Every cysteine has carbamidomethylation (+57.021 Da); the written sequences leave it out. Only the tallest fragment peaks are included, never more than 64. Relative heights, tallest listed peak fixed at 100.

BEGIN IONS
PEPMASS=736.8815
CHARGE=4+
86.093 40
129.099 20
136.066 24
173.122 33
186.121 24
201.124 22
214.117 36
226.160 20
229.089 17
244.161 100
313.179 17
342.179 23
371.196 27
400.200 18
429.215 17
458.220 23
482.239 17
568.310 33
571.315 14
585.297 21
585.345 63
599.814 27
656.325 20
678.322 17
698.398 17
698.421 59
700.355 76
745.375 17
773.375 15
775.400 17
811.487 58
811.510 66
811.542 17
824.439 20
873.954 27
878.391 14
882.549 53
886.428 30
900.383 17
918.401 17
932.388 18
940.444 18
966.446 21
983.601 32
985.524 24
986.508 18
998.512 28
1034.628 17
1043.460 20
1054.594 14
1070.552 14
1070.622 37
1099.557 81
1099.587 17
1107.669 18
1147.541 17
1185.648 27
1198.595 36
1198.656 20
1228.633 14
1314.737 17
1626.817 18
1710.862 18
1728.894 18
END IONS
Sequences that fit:
- SLEQIEWVNVVGEFEDSTALINNLPK - 0.99
Mods: none
Precursor mass error: +3.5 ppm
Share of listed intensity explained: 50%
Bond coverage: 15 of 25
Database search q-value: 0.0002
From protein: Transcriptional regulatory protein RcsB (rcsB, P69409)
Location: 22-47
Protein's organism: Escherichia coli
Residues the ladder does not order: S1-L2, E3-Q4, V8-N9, V11-E15, N22-L24, P25-K26
Assignments: {"201.124": "b2", "244.161": "y2", "342.179": "INN internal", "371.196": "LEQ internal", "400.200": "WVN internal", "429.215": "IEW internal", "458.220": "b4", "568.310": "y5-17", "571.315": "b5", "585.345": "y5", "698.421": "y6", "700.355": "b6", "811.510": "y7", "873.954": "y16^2", "882.549": "y8", "886.428": "b7", "983.601": "y9", "1070.622": "y10", "1099.557": "b9", "1185.648": "y11", "1198.595": "b10", "1728.894": "y16-18"}

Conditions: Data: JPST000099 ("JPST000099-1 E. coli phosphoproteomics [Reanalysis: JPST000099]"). The sample under study is from Escherichia coli. Recorded for this sample: extract: phosphopeptide enrichment. The digestion used trypsin. The instrument was TripleTOF 5600.